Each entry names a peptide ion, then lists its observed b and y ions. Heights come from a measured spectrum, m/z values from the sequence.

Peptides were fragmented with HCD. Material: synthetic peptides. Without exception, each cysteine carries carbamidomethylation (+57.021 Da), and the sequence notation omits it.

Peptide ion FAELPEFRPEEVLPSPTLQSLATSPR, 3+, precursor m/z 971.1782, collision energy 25
175.119 1 y1
219.113 14 b2
272.172 3 y2
348.155 39 b3
359.204 6 y3
430.235 1 y8 2+
460.251 4 y4
461.239 23 b4
486.777 1 y9 2+
531.289 8 y5
558.292 1 b5
585.828 37 y11 2+
629.344 1 y12 2+
644.373 3 y6
673.325 11 b11 2+
677.870 96 y13 2+
687.335 2 b6
722.859 41 b12 2+
731.405 10 y7
734.412 12 y14 2+
779.401 18 b13 2+
827.927 3 b14 2+
834.403 1 b7
859.463 11 y8
871.443 4 b15 2+
961.515 2 y18 2+
970.494 1 b17 2+
972.547 4 y9
990.504 4 b8
1027.036 1 b18 2+
1039.566 2 y19 2+
1073.595 3 y10
1091.065 2 b19 2+
1113.100 3 y20 2+
1134.581 2 b20 2+
1170.648 23 y11
1177.621 2 y21 2+
1191.123 1 b21 2+
1216.600 1 b10
1226.148 74 y22 2+
1226.642 100 b22 2+
1257.680 7 y12
1277.165 1 b23 2+
1282.690 7 y23 2+
1345.642 3 b11
1347.211 6 y24 2+
1354.733 74 y13
1382.729 1 y25 2+
1444.711 12 b12
1467.817 2 y14
1557.795 39 b13
1741.880 4 b15
1922.023 1 y18

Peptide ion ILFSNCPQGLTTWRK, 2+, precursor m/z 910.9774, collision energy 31
147.113 1 y1
227.175 34 b2
303.214 7 y2
374.244 7 b3
461.276 2 b4
489.293 7 y3
543.806 9 y9 2+
575.319 6 b5
590.341 12 y4
623.822 10 y10 2+
680.843 7 y11 2+
691.389 19 y5
724.359 19 y12 2+
735.349 5 b6
797.893 38 y13 2+
804.473 4 y6
854.435 17 y14 2+
861.494 19 y7
989.553 5 y8
1086.605 100 y9
1130.566 2 b10
1246.636 23 y10
1360.679 15 y11
1447.711 21 y12
1594.779 11 y13

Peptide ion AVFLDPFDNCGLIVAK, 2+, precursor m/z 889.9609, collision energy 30
147.113 11 y1
171.113 30 b2
218.150 18 y2
317.218 18 y3
318.181 78 b3
430.302 8 y4
431.265 6 b4
546.292 12 b5
600.408 5 y6
617.318 37 y11 2+
674.832 6 y12 2+
760.439 6 y7
790.413 9 b7
874.482 17 y8
989.508 13 y9
1136.577 10 y10
1233.630 100 y11
1348.657 32 y12
1461.741 6 y13

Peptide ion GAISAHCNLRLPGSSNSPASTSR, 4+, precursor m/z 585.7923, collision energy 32
129.066 4 b2
175.119 9 y1
242.150 4 b3
309.664 53 y6 2+
329.182 6 b4
363.199 9 y3
450.231 54 y4
521.268 53 y5
597.314 8 b11 2+
618.321 100 y6
674.351 7 b13 2+
705.353 14 y7
708.863 10 y14 2+
717.867 13 b14 2+
761.383 21 b15 2+
818.405 52 b16 2+
819.396 24 y8
861.921 17 b17 2+

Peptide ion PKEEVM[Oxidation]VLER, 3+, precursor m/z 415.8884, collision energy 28
175.119 15 y1
209.126 5 y3 2+
226.155 8 b2
242.624 1 b4 2+
258.661 3 y4 2+
292.158 8 b5 2+
304.162 33 y2
332.178 12 y5 2+
355.198 4 b3
365.676 19 b6 2+
381.713 3 y6 2+
415.210 5 b7 2+
417.246 100 y3
471.752 1 b8 2+
484.240 8 b4
516.314 99 y4
574.803 14 y9 2+
583.309 15 b5
663.349 17 y5
730.344 13 b6
762.418 1 y6
829.412 6 b7
891.460 1 y7
1020.503 1 y8

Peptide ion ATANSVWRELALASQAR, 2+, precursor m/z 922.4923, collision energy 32
173.092 13 b2
175.119 100 y1
246.156 12 y2
358.172 17 b4
374.215 7 y3
445.204 11 b5
461.247 17 y4
508.251 9 b9 2+
532.284 34 y5
557.820 9 y10 2+
564.793 7 b10 2+
600.312 12 b11 2+
645.368 34 y6
650.860 9 y11 2+
692.373 7 b13 2+
700.394 8 y12 2+
716.405 38 y7
743.910 24 y13 2+
829.489 39 y8
835.436 8 b16 2+
836.450 16 y15 2+
886.453 21 b8
958.532 40 y9
1015.496 20 b9
1128.580 19 b10
1199.617 32 b11
1312.701 30 b12
1383.738 30 b13
1470.770 20 b14
1598.828 8 b15
1669.866 33 b16

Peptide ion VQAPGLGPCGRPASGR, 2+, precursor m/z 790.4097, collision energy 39
175.119 48 y1
228.134 100 b2
299.171 27 b3
487.262 49 y5
507.749 17 y10 2+
641.328 97 y13 2+
676.846 29 y14 2+
1093.557 15 b11
1281.648 20 y13

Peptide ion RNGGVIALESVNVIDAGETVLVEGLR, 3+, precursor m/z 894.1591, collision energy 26
175.119 40 y1
288.203 13 y2
345.224 28 y3
391.238 7 b8 2+
474.267 39 y4
484.263 7 b5
499.275 12 b10 2+
573.336 27 y5
597.347 12 b6
605.831 19 b12 2+
655.365 53 b13 2+
668.384 19 b7
686.420 53 y6
711.907 7 b14 2+
769.420 11 b15 2+
781.468 19 b8
785.488 31 y7
886.536 53 y8
910.510 77 b9
997.543 26 b10
998.029 40 b20 2+
1015.578 21 y9
1054.571 12 b21 2+
1072.600 93 y10
1096.611 15 b11
1143.637 29 y11
1148.642 60 y22 2+
1210.654 20 b12
1258.664 100 y12
1309.722 19 b13
1371.748 62 y13
1470.816 11 y14
1537.833 7 b15
1584.859 13 y15

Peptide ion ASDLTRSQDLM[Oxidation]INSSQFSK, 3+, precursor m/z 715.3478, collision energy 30
147.113 16 y1
159.076 22 b2
234.145 24 y2
274.103 32 b3
342.172 4 y6 2+
381.213 25 y3
387.187 6 b4
399.193 4 y7 2+
455.735 3 y8 2+
487.731 29 b9 2+
488.235 17 b5
509.272 10 y4
529.253 9 y9 2+
544.273 20 b10 2+
585.795 13 y10 2+
596.304 27 y5
617.790 31 b11 2+
644.336 11 b6
683.336 54 y6
707.338 4 y12 2+
731.354 5 b13 2+
731.368 5 b7
797.379 100 y7
828.904 6 y14 2+
859.427 12 b8
879.428 31 y15 2+
910.463 73 y8
935.970 12 y16 2+
974.454 70 b9
993.483 34 y17 2+
1037.000 7 y18 2+
1057.498 27 y9
1087.538 33 b10
1170.582 12 y10
1234.573 25 b11
1347.657 5 b12